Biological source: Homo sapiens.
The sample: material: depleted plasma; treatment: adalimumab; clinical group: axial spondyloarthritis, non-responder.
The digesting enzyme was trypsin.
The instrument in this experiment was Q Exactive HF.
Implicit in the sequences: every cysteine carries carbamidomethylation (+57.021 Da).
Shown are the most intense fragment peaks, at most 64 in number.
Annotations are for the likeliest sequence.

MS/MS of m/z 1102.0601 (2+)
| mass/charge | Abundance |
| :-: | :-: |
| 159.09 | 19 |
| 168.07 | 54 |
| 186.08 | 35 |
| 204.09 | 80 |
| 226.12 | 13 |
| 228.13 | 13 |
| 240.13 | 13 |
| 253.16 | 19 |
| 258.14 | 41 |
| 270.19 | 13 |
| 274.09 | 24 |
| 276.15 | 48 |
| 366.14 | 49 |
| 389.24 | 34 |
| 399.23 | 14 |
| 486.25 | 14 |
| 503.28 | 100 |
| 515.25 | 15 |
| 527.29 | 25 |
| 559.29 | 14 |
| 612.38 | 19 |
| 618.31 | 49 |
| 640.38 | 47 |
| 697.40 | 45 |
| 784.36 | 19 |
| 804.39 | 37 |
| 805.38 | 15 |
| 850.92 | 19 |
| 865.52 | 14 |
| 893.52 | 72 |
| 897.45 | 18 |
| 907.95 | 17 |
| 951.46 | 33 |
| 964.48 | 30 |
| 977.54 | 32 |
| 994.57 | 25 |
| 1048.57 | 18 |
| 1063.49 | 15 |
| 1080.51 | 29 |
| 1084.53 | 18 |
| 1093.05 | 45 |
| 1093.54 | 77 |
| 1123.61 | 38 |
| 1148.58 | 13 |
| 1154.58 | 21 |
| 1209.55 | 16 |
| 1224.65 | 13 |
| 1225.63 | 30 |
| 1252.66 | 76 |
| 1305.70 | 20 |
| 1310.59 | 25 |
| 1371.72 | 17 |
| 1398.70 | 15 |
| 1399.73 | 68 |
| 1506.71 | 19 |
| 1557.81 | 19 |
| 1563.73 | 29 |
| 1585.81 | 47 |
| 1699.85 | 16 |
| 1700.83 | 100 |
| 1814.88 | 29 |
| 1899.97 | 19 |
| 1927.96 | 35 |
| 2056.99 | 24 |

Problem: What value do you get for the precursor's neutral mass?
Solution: 2202.106 Da, calculated as (m/z − 1.00728) × 2.

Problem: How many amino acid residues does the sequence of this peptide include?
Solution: A total of 18 residues.

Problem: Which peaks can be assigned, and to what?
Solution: 276.15 [y2], 389.24 [y3], 503.28 [y4], 618.31 [y5], 804.39 [y6], 951.46 [y7], 1080.51 [y8], 1209.55 [y9], 1310.59 [y10], 1506.71 [y12], 1563.73 [y13], 270.19 [b2], 399.23 [b3], 527.29 [b4], 640.38 [b5], 697.40 [b6], 893.52 [b8], 994.57 [b9], 1123.61 [b10], 1252.66 [b11], 1399.73 [b12], 1585.81 [b13], 1700.83 [b14], 850.92 [b14++], 1814.88 [b15], 907.95 [b15++], 1927.96 [b16], 964.48 [b16++], 2056.99 [b17], 258.14 [y2-H2O], 486.25 [y4-NH3], 253.16 [b2-NH3], 977.54 [b9-NH3], 612.38 [a5], 865.52 [a8], 1224.65 [a11], 1371.72 [a12], 1557.81 [a13], 1899.97 [a16], 1093.05 [precursor-H2O++], 1093.54 [precursor-NH3++], 228.13 [internal NL], 159.09 [Imm-W]

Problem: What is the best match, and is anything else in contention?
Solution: LREQLGPVTQ(+0.98)EFWDNLEK
Confidence in the match: 99%

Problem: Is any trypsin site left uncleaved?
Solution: Cleavage did not occur after R2; the total is 1.

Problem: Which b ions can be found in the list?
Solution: b2, b3, b4, b5, b6, b8, b9, b10, b11, b12, b13, b14, b15, b16 and b17.